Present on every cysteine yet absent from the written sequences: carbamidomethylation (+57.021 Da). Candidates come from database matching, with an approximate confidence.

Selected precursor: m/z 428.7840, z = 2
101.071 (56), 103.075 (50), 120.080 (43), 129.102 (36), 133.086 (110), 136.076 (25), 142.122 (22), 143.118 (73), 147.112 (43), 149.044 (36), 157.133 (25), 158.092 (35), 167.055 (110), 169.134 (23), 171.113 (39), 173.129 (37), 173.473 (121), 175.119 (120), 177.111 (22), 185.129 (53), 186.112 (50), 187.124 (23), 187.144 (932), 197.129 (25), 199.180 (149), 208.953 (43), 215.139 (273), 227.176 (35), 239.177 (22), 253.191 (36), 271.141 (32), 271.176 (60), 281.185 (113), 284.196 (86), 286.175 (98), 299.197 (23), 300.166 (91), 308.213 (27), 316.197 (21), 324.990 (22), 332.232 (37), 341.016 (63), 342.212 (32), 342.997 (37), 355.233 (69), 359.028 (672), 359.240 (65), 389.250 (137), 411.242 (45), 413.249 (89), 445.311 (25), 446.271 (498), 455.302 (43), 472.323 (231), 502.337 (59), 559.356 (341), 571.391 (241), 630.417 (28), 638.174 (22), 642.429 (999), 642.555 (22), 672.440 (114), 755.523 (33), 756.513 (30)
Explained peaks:
internal AV-CO	143.12
internal LA-CO	157.13
y1-NH3	158.09
internal AV	171.11
y1	175.12
internal LA	185.13
a2	187.14
b2-H2O	197.13
b2	215.14
y2-NH3	271.18
internal LAV	284.20
b3	286.18
y3-NH3	342.21
internal AVLA	355.23
y3	359.24
y4-NH3	455.30
y4	472.32
y5	571.39
y6	642.43
ID: TLAVLALR
How sure: 99%
Mods: none | Calculated monoisotopic mass: 855.5542 Da | Mass error: -0.9 ppm | Explained intensity: 49% | Cleavages seen: 5 of 7 | Observed mass: 855.553 Da | Order taken from the database: T1-L2, A6-L7

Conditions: Organism of origin: Mus musculus. Tissue ground in liquid nitrogen, lysed in 8 M urea with protease inhibitors and sonicated; proteins digested and ubiquitinated peptides enriched for label-free quantitative ubiquitomics on an Orbitrap Fusion. Sample conditions: material: liver tissue; health: tumour-adjacent tissue. Proteolysis: trypsin. Instrument: Orbitrap Fusion (fragmentation by HCD).